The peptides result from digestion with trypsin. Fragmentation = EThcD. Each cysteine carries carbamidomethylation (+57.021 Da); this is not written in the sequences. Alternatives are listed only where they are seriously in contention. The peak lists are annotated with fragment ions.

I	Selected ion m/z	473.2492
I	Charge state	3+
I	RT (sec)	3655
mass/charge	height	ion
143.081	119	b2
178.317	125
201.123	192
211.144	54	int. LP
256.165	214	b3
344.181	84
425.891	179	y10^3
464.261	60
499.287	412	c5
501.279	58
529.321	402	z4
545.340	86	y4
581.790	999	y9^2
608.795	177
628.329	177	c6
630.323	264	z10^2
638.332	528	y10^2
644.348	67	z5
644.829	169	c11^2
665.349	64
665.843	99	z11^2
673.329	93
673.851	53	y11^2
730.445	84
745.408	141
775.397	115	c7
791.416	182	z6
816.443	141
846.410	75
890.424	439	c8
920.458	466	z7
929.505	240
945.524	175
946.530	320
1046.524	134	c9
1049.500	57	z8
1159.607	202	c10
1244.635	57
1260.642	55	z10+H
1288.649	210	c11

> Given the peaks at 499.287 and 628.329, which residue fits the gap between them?
The gap is 129.042, which matches glutamate (E), residue mass 129.043.

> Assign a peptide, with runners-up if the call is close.
AALPEEFDRIEK
ID confidence: 99%
Other candidates: nothing close